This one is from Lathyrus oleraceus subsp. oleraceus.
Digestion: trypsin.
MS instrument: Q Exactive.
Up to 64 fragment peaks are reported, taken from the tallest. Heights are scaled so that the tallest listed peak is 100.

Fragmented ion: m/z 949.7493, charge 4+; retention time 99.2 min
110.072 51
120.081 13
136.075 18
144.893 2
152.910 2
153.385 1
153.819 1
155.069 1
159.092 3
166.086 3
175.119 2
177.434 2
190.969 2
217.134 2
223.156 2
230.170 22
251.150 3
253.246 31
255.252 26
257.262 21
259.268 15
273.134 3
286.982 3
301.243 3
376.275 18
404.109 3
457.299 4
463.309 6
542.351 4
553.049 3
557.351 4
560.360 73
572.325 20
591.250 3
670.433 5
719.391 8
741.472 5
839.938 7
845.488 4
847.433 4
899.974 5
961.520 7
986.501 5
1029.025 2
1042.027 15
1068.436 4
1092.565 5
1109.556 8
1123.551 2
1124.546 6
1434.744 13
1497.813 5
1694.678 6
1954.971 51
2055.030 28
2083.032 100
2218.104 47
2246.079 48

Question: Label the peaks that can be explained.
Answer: 110.072 = Imm-H | 120.081 = Imm-F | 136.075 = Imm-Y | 159.092 = Imm-W | 223.156 = y2-H2O++ | 230.170 = cleaved tag | 251.150 = int HL | 376.275 = y1+ | 457.299 = b2+ | 463.309 = y2+ | 542.351 = y3-H2O+ | 560.360 = y3+ | 572.325 = b3+ | 719.391 = b4+ | 839.938 = b11++ | 847.433 = y6+ | 961.520 = b6+ | 1042.027 = b14++ | 1092.565 = b7+ | 1123.551 = b15++ | 1434.744 = b9+ | 1954.971 = b13+ | 2055.030 = a14+ | 2083.032 = b14+ | 2218.104 = a15+ | 2246.079 = b15+

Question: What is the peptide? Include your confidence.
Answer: [+229.1629]-NLDFLEMWRPFFEQYHLIIVQDGDPSK[+229.1629], 0.99

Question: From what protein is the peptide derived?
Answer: Probable UDP-arabinopyranose mutase 1 (UPTG, O04300, Pisum sativum), residues 24 to 50.

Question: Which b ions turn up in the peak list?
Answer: b2, b3, b4, b6, b7, b9, b11, b13, b14 and b15.

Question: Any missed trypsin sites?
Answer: No, none.

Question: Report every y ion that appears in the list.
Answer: y1, y2, y3 and y6.